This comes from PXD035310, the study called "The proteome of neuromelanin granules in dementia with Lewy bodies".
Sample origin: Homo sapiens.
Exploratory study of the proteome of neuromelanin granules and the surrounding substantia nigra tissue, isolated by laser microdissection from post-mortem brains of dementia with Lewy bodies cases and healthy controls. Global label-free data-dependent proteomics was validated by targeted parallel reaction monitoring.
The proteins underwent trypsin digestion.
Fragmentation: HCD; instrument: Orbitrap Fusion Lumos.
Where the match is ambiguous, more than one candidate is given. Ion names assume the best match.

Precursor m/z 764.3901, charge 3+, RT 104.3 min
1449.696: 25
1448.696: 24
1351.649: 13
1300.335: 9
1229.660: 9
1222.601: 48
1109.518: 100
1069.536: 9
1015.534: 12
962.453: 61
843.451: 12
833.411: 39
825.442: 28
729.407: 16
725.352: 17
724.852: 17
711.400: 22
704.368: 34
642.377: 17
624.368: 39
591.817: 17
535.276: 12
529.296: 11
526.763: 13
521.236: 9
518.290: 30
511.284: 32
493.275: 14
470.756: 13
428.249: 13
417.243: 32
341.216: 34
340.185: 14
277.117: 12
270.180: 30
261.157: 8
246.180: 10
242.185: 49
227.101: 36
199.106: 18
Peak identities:
  246.180 y2
  417.243 y4
  518.290 y5
  704.368 y6
  833.411 y7
  962.453 y8
  1109.518 y9
  1222.601 y10
  1351.649 y11
  1448.696 y12
  724.852 y12++
  270.180 b2
  341.216 b3
  428.249 b4
  529.296 b5
  642.377 b6
  729.407 b7
  843.451 b8
  1069.536 b10
  511.284 b5-H2O
  624.368 b6-H2O
  711.400 b7-H2O
  825.442 b8-H2O
  242.185 a2
  199.106 internal-PE-CO
  227.101 internal-PE
  261.157 internal-LF
  277.117 internal-FE
  340.185 internal-PEL
  725.352 y12++ isotope
  1449.696 y12 isotope
Possible sequences: {"(cam)-IVASTLSNPELFEEWTGNVK": "70%"}